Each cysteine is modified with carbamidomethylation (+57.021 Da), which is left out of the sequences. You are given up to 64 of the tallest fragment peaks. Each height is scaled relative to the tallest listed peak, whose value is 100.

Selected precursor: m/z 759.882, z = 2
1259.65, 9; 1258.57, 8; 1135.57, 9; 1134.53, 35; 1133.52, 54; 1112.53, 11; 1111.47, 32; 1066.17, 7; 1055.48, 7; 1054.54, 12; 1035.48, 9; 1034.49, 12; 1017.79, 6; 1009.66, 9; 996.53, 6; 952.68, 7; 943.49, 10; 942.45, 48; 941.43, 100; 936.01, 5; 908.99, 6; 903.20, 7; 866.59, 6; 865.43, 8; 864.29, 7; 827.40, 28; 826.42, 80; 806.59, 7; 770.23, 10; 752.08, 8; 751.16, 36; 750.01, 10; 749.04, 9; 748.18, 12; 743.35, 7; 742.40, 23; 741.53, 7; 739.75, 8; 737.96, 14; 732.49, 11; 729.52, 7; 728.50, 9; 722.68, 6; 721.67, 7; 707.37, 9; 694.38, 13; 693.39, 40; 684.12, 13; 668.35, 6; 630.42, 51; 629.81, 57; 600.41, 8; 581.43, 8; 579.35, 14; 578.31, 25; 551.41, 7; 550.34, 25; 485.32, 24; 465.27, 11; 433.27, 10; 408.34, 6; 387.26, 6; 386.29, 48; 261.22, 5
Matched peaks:
* 386.29 = y3
* 485.32 = y4
* 600.41 = y5
* 826.42 = y7
* 941.43 = y8
* 1054.54 = y9
* 1111.47 = y10
* 1258.57 = y11
* 629.81 = y11^2
* 261.22 = b2
* 408.34 = b3
* 465.27 = b4
* 578.31 = b5
* 693.39 = b6
* 1034.49 = b9
* 1133.52 = b10
* 550.34 = a5
* 751.16 = precursor-H2O^2
* 387.26 = y3 iso1
* 694.38 = b6 iso1
* 827.40 = y7 iso1
* 942.45 = y8 iso1
* 1035.48 = b9 iso1
* 1055.48 = y9 iso1
* 1112.53 = y10 iso1
* 1134.53 = b10 iso1
Top hit: FLFGIDPEDVPNR (99%)
PTMs: none | Molecular formula: C70H103N17O21 | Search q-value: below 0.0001 | Measured neutral mass: 1517.749 Da

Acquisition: Derived from Magallana gigas. The protease here was trypsin. Fragment tolerance: 0.5 m/z.